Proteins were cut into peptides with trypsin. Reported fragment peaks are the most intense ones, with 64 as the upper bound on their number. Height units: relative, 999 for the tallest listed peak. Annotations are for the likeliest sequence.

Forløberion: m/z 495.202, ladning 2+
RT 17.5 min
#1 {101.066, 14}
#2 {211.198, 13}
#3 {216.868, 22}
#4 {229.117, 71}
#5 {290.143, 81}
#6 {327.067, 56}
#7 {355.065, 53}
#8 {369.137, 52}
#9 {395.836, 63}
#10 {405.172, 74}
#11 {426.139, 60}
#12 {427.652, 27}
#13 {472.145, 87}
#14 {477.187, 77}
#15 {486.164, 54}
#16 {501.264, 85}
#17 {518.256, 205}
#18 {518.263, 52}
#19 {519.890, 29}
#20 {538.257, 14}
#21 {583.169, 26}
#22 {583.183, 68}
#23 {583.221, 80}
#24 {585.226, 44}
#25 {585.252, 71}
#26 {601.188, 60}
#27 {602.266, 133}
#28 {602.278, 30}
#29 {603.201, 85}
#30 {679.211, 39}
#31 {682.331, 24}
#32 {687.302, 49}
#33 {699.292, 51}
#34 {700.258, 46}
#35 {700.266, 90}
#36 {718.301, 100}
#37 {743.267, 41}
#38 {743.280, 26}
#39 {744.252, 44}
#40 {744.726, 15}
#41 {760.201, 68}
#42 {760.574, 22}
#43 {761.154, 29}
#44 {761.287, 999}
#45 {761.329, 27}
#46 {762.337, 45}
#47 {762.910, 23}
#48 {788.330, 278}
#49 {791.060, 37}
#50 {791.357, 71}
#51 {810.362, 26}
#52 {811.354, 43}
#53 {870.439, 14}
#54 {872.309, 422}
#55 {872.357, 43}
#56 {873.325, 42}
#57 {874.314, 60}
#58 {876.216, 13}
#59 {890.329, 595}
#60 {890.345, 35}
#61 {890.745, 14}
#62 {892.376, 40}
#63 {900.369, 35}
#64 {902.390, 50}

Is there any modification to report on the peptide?
Yes, the following: phosphorylation on Y3.

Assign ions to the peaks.
b2	229.117
y2	290.143
y3	405.172
b3	472.145
EY(ph)L internal	486.164
y4	518.256
b4	585.226
EY(ph)LD internal	601.188
b5	700.258
y5-H2O	743.280
y5-NH3	744.252
y5	761.287
y6-H2O	872.309
y6	890.329

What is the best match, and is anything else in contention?
VEY(ph)LDDR
How sure: very high, 99%

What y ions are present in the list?
y2, y3, y4, y5 and y6.

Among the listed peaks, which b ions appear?
b2, b3, b4 and b5.